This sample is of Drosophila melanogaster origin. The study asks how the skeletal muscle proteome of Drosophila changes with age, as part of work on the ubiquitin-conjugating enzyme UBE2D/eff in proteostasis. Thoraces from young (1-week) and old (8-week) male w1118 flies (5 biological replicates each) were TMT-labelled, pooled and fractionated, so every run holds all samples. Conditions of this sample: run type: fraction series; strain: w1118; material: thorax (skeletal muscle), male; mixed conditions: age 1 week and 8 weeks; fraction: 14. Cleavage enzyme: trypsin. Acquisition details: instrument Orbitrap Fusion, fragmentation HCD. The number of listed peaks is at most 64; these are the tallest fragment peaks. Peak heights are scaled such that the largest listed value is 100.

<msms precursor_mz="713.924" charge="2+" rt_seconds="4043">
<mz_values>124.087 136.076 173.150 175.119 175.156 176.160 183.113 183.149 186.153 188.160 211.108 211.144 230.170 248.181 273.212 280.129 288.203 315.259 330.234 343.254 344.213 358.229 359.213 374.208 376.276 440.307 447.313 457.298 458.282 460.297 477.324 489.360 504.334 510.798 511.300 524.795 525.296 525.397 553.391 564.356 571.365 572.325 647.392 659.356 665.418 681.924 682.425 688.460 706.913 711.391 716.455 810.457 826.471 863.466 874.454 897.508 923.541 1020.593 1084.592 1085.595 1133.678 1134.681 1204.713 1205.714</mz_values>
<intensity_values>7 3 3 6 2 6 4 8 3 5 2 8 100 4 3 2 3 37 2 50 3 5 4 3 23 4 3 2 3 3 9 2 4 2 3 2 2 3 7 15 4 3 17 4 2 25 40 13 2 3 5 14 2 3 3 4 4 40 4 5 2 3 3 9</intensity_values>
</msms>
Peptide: (tmt)-LPLYM(ox)STK(tmt) [almost certain]
Mods: a TMT 6/10/11-plex tag on the N-terminus, oxidation on M5 and a TMT 6/10/11-plex tag on K8
Molecular formula: C60[13C]8H113N11[15N]2O17S
Intensity explained: 75%
Bond coverage: 7 of 7
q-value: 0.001
Measured neutral mass: 1425.833 Da
Order not shown by the fragments: none
Assigned peaks:
- immonium Y, 136.076
- tag ion, 230.170
- a1, 315.259
- b1, 343.254
- int PLY, 374.208
- y1, 376.276
- b2, 440.307
- y2-NH3, 460.297
- y2, 477.324
- a3, 525.397
- b3, 553.391
- y3, 564.356
- y4-CH4SO, 647.392
- p-CH4SO^2+, 681.924
- p-CH4SO^2+ isotope, 682.425
- a4, 688.460
- y4, 711.391
- b4, 716.455
- y5-CH4SO, 810.457
- y5, 874.454
- y6-CH4SO, 923.541
- y7-CH4SO, 1020.593
- y7, 1084.592
- y7 isotope, 1085.595